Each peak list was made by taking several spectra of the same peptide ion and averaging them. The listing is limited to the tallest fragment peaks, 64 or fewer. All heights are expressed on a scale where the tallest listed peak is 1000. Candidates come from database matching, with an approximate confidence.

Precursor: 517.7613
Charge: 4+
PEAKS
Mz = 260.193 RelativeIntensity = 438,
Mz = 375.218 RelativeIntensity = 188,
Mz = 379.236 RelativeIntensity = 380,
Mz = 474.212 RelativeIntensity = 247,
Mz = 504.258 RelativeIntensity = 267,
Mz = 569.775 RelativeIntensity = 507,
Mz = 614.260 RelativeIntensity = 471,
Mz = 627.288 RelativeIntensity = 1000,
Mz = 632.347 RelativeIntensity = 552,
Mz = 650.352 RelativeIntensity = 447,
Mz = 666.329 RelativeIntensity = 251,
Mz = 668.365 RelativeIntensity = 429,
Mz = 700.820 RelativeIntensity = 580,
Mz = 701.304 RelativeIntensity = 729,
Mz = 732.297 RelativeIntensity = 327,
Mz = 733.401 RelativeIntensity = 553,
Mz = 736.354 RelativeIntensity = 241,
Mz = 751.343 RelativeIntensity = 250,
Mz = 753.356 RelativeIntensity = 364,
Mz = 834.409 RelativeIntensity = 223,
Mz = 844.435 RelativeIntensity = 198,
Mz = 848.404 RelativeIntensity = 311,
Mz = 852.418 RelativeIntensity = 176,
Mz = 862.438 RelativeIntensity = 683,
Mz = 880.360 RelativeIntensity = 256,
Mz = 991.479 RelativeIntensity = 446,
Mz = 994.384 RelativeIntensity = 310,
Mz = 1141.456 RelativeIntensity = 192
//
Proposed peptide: KHLTSTFDFEETKEDIK (prob. 99%)
Mods: none | Monoisotopic mass: 2067.0161 Da | Bonds covered: 12 of 16 | Protein: Probable bifunctional methylthioribulose-1-phosphate dehydratase/enolase-phosphatase E1 (B4G0F3) | Stretches of unproven order: K1-L3, T4-S5, I16-K17
Explained peaks: [(260.193, "y2"), (375.218, "y3"), (504.258, "y4"), (632.347, "y5"), (733.401, "y6"), (862.438, "y7"), (991.479, "y8"), (569.775, "y9 2+"), (627.288, "y10 2+"), (700.820, "y11 2+"), (751.343, "y12 2+"), (379.236, "b3"), (668.365, "b6"), (844.435, "y7-H2O"), (650.352, "b6-H2O"), (474.212, "internal TKED")]

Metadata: Sampled organism(s): Zea mays. Fragmentation method: CID.